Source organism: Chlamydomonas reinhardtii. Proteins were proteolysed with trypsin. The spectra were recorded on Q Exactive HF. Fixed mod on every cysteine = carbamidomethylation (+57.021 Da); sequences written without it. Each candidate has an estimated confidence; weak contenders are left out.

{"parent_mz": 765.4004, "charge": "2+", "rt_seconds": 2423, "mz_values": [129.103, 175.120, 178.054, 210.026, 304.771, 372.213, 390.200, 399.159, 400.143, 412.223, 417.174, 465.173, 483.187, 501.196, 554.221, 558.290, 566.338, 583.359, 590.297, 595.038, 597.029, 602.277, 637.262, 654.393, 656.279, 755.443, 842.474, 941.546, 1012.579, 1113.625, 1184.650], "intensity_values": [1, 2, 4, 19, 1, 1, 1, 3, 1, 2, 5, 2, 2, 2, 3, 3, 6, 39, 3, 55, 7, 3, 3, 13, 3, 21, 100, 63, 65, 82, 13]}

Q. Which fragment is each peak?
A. 175.120 (y1) | 583.359 (y5) | 654.393 (y6) | 755.443 (y7) | 842.474 (y8) | 941.546 (y9) | 1012.579 (y10) | 1113.625 (y11) | 1184.650 (y12) | 417.174 (b5) | 566.338 (y5-NH3) | 399.159 (b5-H2O) | 400.143 (b5-NH3) | 501.196 (b6-NH3)

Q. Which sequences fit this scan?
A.
* SSGNATAVSTAPPITR	99%

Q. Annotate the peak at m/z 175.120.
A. m/z 175.120 is y1: the last residue (R), charge 1+.